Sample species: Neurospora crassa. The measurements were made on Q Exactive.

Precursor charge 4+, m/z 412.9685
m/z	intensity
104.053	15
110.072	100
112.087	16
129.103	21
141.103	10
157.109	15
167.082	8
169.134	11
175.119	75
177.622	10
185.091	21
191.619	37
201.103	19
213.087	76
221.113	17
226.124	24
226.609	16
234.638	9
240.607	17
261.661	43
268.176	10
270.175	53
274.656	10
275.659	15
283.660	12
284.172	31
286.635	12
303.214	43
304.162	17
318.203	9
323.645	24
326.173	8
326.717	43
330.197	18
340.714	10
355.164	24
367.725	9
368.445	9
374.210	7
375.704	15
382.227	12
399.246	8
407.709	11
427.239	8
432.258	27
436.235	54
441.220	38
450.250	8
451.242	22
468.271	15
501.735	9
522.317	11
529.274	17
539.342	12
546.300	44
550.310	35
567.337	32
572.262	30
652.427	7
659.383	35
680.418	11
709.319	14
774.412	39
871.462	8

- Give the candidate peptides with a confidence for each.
  1. KRNS(+79.97)VIPDLNEKR | 99%

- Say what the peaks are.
  112.087	R-NH3 immonium
157.109	y(1)-H2O
175.119	y(1)
234.638	b(4)-H3PO4²⁺
268.176	b(2)-NH3
284.172	b(5)-H3PO4²⁺
303.214	y(2)
326.173	int(IPD)
330.197	y(5)²⁺
340.714	b(6)-H3PO4²⁺
399.246	b(3)
432.258	y(3)
436.235	y(7)²⁺
468.271	b(4)-H3PO4
529.274	y(4)-NH3
546.300	y(4)
567.337	b(5)-H3PO4
659.383	y(5)
680.418	b(6)-H3PO4
774.412	y(6)
871.462	y(7)

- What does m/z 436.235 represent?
  The peak at m/z 436.235 belongs to y(7)²⁺, i.e. the last 7 residues (PDLNEKR), charge 2+.

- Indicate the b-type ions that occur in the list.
  b3.